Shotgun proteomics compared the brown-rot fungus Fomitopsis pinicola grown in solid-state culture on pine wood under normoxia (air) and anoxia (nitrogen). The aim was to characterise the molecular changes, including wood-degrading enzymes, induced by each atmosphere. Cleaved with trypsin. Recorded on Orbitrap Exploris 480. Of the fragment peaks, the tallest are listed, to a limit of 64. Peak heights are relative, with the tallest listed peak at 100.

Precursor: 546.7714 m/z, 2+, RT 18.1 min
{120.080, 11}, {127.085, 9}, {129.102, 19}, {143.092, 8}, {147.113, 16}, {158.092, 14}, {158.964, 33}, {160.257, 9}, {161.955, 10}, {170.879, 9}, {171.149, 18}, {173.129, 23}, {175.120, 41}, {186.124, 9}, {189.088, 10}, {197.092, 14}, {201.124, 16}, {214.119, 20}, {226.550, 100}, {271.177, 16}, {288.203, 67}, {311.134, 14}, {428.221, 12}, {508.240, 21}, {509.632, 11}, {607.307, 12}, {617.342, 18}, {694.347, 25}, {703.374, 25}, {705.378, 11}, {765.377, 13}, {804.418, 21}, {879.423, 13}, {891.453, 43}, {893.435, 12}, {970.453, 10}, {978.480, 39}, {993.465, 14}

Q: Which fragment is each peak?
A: y1-H2O 129.102; y1 147.113; a2 186.124; b2-NH3 197.092; b2 214.119; b3-NH3 311.134; y4 508.240; y5 607.307; y6 694.347; y7 765.377; y8 879.423; y9 993.465

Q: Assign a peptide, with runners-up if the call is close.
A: VNNASVTEMK, probability 99%
Probably co-isolated: LSSTTNAEIR, charge 2, m/z 546.29; its peaks: y1 175.120; b2 201.124; y2 288.203; y6 703.374; y7 804.418; y8 891.453; y9 978.480